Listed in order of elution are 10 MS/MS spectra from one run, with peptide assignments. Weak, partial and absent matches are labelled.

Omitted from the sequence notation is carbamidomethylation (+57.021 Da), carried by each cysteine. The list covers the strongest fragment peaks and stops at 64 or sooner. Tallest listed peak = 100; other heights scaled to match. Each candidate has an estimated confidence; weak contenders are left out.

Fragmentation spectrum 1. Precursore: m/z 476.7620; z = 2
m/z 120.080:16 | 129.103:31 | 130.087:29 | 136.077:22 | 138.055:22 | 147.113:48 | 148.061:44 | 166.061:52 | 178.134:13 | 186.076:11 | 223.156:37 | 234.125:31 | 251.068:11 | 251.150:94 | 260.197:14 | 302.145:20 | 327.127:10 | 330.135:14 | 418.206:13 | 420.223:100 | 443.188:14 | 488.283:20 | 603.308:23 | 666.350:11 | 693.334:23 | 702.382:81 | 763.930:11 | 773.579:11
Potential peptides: {"LHVDNNLK": "very strong, 99%"}
Theoretical neutral mass: 951.5138 Da | Source protein: DNA, SC001 (AO090001000291, Q2UNN7) | Observed mass: 951.509 Da | Peptide ends: one end was not made by the enzyme
What each peak is:
mz,ion
129.10,y1-H2O+
130.09,y1-NH3+
147.11,y1+
223.16,a2+
251.15,b2+
260.20,y2+
420.22,y7++
443.19,internal VDNN
488.28,y4+
603.31,y5+
693.33,b6+
702.38,y6+

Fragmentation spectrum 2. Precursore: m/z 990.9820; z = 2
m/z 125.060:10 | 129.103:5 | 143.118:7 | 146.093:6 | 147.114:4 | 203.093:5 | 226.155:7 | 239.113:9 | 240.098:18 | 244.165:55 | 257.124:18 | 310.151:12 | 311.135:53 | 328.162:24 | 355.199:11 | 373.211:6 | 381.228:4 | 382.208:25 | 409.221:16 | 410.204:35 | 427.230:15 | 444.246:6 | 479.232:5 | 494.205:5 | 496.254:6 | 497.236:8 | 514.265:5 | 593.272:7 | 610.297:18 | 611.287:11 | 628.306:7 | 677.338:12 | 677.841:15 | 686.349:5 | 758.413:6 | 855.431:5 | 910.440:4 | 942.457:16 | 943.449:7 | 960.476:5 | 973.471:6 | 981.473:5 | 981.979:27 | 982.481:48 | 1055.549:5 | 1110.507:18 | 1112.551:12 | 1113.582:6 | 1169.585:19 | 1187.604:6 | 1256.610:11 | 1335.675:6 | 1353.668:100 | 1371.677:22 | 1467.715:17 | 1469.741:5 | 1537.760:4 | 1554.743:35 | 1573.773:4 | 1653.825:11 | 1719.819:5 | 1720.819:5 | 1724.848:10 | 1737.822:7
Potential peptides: no confident match
Observed mass: 1979.949 Da

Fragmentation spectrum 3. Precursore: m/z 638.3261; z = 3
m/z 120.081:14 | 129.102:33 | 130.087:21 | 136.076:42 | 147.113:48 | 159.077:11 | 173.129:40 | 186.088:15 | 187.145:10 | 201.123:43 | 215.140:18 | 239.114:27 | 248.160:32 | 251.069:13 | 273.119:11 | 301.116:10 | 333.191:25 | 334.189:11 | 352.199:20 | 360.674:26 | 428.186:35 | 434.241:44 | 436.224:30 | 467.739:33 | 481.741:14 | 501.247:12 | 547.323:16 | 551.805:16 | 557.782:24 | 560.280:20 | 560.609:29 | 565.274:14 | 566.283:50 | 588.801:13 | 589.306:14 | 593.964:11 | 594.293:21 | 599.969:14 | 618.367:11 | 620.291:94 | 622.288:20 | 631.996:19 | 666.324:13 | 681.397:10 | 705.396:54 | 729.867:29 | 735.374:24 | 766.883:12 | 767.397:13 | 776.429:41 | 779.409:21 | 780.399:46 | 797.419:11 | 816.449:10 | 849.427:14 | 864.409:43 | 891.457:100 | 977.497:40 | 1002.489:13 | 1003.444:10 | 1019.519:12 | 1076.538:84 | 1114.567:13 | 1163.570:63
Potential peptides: {"LTHTGSSIHLELADGMTK isolated at M+2": "very strong, 99%"}
Theoretical neutral mass: 1909.9568 Da | Source protein: DNA, SC038 (AO090038000016, Q2U3I9) | Observed mass: 1911.956 Da (M+2 peak)
What each peak is:
mz,ion
129.10,y1-H2O+
130.09,y1-NH3+
147.11,y1+
187.15,a2+
215.14,b2+
248.16,y2+
334.19,b3-H2O+
352.20,b3+
436.22,y4+
467.74,b9++
557.78,y10++
566.28,y16+++
588.80,b11++
589.31,b11++ isotope
599.97,y17+++
622.29,y6+
632.00,precursor-NH3+++
666.32,b7-H2O+
729.87,y14++
735.37,y7+
766.88,b15++
779.41,b8-H2O+
780.40,y15++
797.42,b8+
864.41,y8+
977.50,y9+
1114.57,y10+

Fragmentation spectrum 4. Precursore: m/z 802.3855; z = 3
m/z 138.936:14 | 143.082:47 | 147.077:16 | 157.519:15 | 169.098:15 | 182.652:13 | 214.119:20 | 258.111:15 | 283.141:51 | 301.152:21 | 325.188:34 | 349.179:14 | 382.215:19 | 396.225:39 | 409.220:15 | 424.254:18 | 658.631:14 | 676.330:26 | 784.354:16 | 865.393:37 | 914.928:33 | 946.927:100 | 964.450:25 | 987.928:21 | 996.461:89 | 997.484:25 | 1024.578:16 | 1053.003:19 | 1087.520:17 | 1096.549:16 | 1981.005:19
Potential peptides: none found
Observed mass: 2404.135 Da

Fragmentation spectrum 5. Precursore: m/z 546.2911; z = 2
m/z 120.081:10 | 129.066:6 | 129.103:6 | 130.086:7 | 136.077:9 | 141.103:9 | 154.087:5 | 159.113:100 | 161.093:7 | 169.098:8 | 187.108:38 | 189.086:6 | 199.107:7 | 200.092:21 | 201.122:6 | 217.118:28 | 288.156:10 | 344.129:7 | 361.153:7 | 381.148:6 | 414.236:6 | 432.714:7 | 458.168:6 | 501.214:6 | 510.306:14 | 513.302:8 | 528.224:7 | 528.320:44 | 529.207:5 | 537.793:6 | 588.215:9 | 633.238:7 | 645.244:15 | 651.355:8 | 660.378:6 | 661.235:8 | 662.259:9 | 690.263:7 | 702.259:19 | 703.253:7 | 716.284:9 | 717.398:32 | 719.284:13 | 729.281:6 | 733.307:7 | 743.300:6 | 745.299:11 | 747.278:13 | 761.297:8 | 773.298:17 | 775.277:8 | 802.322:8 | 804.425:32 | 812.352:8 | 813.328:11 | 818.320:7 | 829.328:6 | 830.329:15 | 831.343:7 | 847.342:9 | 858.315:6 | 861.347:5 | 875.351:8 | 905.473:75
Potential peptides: {"SVTSGFVD(-h2o)GIK": "strong, 85%"}
Theoretical neutral mass: 1090.5659 Da | Source protein: Catalase B (catB, Q877A8) | Observed mass: 1090.568 Da
What each peak is:
mz,ion
120.08,imm. F
129.10,y1-H2O+
130.09,y1-NH3+
159.11,a2+
169.10,b2-H2O+
187.11,b2+
288.16,b3+
414.24,y4+
513.30,y5+
660.38,y6+
717.40,y7+
804.43,y8+
905.47,y9+

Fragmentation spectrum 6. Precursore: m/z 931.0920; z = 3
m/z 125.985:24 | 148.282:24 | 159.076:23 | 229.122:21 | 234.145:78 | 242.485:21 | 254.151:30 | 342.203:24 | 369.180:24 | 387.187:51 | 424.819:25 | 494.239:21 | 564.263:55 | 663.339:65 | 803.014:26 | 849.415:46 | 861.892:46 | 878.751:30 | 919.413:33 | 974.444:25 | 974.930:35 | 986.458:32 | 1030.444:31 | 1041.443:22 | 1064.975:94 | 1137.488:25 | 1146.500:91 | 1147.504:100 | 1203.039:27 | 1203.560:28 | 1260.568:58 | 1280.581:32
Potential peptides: {"GTIDLYYQDHQEN(deam)INHWVSQDSK": "weak, 45%", "GTIDLYYQDHQENIN(deam)HWVSQDSK": "weak, 40%", "GTIDLYYQDHQ(deam)ENINHWVSQDSK": "very weak, 15%"}
Same sequence; the site is what is uncertain.
Source protein: SspA (sspA, C5H8J4) | Observed mass: 2790.254 Da
What each peak is (best match):
mz,ion
159.08,b2+
234.15,y2+
254.15,b3-H2O+
342.20,internal IDL
369.18,b4-H2O+
387.19,b4+
564.26,y5+
663.34,b6+
849.42,y7+
861.89,y14++
919.41,y15++
974.44,y16-H2O++
974.93,y16-NH3++
986.46,y8+
1064.98,b17++
1137.49,y18-H2O++
1146.50,y18++
1203.04,y19++
1260.57,y20++

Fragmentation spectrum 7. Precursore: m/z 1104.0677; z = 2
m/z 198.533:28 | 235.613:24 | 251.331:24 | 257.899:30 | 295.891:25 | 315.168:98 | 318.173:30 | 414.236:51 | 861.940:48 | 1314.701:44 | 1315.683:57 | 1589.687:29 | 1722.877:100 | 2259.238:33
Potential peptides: {"SVQVAPFYPGTHFTAVSVNGK isolated at M+1": "weak, 60%"}
Observed mass: 2206.121 Da (M+1 peak)
What each peak is:
mz,ion
315.17,b3+
318.17,y3+
414.24,b4+
1314.70,y13+

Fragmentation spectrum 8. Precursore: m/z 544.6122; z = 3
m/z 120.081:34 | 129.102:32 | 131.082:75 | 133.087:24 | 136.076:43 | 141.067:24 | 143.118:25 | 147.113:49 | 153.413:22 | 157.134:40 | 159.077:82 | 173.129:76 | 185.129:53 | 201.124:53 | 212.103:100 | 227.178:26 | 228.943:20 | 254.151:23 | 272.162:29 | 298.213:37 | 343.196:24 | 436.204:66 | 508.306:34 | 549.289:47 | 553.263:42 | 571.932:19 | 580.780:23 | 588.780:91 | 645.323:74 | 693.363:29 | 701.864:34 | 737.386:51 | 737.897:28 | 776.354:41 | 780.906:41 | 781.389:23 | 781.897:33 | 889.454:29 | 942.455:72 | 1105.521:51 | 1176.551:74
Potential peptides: no peptide assigned
Observed mass: 1630.815 Da

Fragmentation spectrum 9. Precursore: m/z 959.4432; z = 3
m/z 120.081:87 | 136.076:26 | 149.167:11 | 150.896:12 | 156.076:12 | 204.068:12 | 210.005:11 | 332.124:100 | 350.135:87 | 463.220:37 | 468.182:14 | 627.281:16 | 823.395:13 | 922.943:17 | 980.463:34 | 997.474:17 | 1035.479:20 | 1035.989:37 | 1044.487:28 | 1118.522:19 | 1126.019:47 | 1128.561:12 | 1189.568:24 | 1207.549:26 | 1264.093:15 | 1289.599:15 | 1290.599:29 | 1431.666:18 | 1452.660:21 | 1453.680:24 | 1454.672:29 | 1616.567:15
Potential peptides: {"DSFLYYQN(deam)GQDILEAHSASGSSWTAK": "strong, 90%"}
Theoretical neutral mass: 2875.2937 Da | Source protein: SspA (sspA, C5H8J4) | Observed mass: 2875.308 Da
What each peak is:
mz,ion
120.08,imm. F
136.08,imm. Y
332.12,b3-H2O+
350.14,b3+
463.22,b4+
823.40,y8+
922.94,y18++
980.46,y19++
1035.48,y20-H2O++
1035.99,y20-H2O++ isotope
1044.49,y20++
1118.52,y11+
1126.02,y21++
1189.57,y12+
1207.55,y22++
1264.09,y23++

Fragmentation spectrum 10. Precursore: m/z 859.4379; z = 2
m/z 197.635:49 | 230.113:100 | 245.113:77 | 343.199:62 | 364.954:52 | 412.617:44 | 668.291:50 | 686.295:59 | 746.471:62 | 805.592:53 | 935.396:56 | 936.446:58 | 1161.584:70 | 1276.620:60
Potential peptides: {"SAALVDLLM(ox)GDGVSPEK": "strong, 85%"}
Theoretical neutral mass: 1716.8604 Da | Source protein: Dipeptidyl peptidase 4 (dpp4, Q2UH35) | Observed mass: 1716.861 Da | Peptide ends: one end was not made by the enzyme
What each peak is:
mz,ion
230.11,b3+
343.20,b4+
935.40,y9+
1161.58,y11+
1276.62,y12+

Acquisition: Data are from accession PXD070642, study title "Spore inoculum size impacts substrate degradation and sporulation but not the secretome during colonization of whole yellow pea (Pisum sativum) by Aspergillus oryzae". Organisms in this study: Lathyrus oleraceus and Aspergillus oryzae RIB40. Conditions of this sample: material: aqueous extract of colonized pea; time: 7 days; medium: whole yellow pea (solid-state fermentation). Proteins were cut into peptides with trypsin. Spectra from Orbitrap Exploris 480.